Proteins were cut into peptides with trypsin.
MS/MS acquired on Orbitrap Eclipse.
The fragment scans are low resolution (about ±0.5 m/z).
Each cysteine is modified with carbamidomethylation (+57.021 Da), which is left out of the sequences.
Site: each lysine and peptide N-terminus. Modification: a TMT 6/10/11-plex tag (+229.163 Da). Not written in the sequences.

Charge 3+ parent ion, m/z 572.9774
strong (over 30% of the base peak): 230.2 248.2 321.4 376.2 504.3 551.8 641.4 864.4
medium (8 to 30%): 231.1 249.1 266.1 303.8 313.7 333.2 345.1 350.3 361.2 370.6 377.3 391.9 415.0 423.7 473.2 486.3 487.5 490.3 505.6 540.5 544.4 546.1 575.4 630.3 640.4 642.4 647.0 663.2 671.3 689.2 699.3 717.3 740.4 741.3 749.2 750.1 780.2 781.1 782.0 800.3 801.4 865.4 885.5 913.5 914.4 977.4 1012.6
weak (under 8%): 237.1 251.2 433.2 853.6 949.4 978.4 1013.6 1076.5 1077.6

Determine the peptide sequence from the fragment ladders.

The precursor has m/z 572.9774 and charge 3+, which gives a neutral mass of 1715.910 Da.

From a start of water plus a proton (19.018), the y ions read from the C-terminal end:
y1 376.2: +357.2 = K(+229.16)
y2 504.3: +128.1 = Q
y3 641.4: +137.1 = H
y4 740.4: +99.0 = V
y5 853.6: +113.2 = L/I
Step from the last y ion to MH+: 863.3 = an unread stretch

With a proton (1.007) as the starting point, the b ladder from the N-terminus reads:
b1 361.2: +360.2 = M with the terminal +229.16
b? 717.3: +356.1 = an unread stretch
b? 864.4: +147.1 = possibly F, or M(+15.99)
b? 977.4: +113.0 = L/I
b? 1076.5: +99.1 = V
From the final b ion to the full peptide (MH+, water subtracted): 622.4 = an unread stretch

Combined: M<gap 356.1><gap 147.1>LVHQK. These steps give only the mass of each gap. Read L as L or I.

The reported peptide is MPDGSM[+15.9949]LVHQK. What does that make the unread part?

356.1: PDGS, 356.133 by calculation
147.1: M[+15.9949], 147.035 by calculation
Peptide mass: 1715.910 Da (calculated).

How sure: 99%
Annotated peaks:
- y3++, 321.4
- a1, 333.2
- b5-H2O++, 350.3
- b1, 361.2
- y1, 376.2
- y1 iso1, 377.3
- b6-H2O++, 423.7
- b6++, 433.2
- y2-H2O, 486.3
- y2, 504.3
- y7++, 544.4
- b4 or y9++, 630.3
- y3, 641.4
- y3 iso1, 642.4
- b10++, 671.3
- b5-H2O, 699.3
- b5, 717.3
- y4, 740.4
- y5, 853.6
- b6, 864.4
- b6 iso1, 865.4
- a7, 949.4
- b7, 977.4
- b7 iso1, 978.4
- b8, 1076.5
- b8 iso1, 1077.6